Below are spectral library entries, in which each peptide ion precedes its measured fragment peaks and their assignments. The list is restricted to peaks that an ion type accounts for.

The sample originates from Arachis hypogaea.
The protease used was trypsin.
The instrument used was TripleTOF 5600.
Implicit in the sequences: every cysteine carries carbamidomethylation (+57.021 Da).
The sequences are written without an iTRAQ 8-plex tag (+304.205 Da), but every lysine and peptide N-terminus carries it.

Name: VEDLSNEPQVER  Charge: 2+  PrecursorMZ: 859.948
175.118 / 4 (y1)
404.281 / 8 (b1)
533.330 / 2 (b2)
628.341 / 7 (y5)
648.346 / 7 (b3)
757.383 / 2 (y6)
761.425 / 2 (b4)
958.456 / 2 (y8)
1071.547 / 1 (y9)
1091.562 / 2 (b7)
1186.583 / 2 (y10)
1297.592 / 1 (y11-H2O)
1315.600 / 4 (y11)
1415.719 / 2 (b10)
1718.881 / 100 (parent)
Chance of being right: 99%

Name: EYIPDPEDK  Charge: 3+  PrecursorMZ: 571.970
136.076 / 47 (immonium Y)
305.213 / 25 (tag ion)
434.251 / 77 (b1)
451.312 / 100 (y1)
548.345 / 17 (y2-H2O)
566.352 / 38 (y2)
597.330 / 33 (b2)
682.404 / 23 (a3)
695.393 / 18 (y3)
710.403 / 34 (b3)
792.435 / 78 (y4)
922.487 / 21 (b5)
Chance of being right: 99%

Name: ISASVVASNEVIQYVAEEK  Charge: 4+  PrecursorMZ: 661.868
136.073 / 76 (immonium Y)
418.301 / 52 (b1)
451.313 / 57 (y1)
505.337 / 24 (b2)
548.367 / 20 (a3)
576.376 / 22 (b3)
645.389 / 100 (b4-H2O)
709.407 / 16 (y3)
744.447 / 19 (b5-H2O)
762.436 / 17 (y4-H2O)
762.460 / 55 (b5)
780.432 / 26 (y4)
861.551 / 33 (b6)
879.519 / 19 (y5)
932.583 / 22 (b7)
1262.686 / 21 (b10)
Chance of being right: 99%

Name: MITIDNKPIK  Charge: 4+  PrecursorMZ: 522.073
330.165 / 16 (internal TID)
408.255 / 22 (a1)
436.253 / 85 (b1)
451.317 / 100 (y1)
549.343 / 36 (b2)
564.391 / 17 (y2)
650.387 / 43 (b3)
661.454 / 70 (y3)
661.912 / 13 (y6 2+)
712.920 / 14 (b7 2+)
Chance of being right: 99%

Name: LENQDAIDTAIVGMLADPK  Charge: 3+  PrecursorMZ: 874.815
305.211 / 21 (tag ion)
418.293 / 27 (b1)
451.315 / 30 (y1)
519.337 / 11 (a2)
547.336 / 48 (b2)
548.372 / 100 (y2)
661.377 / 9 (b3)
904.464 / 13 (b5)
975.505 / 79 (b6)
1088.582 / 13 (b7)
1203.612 / 13 (b8)
1286.643 / 14 (b9-H2O)
1375.691 / 19 (b10)
Chance of being right: 99%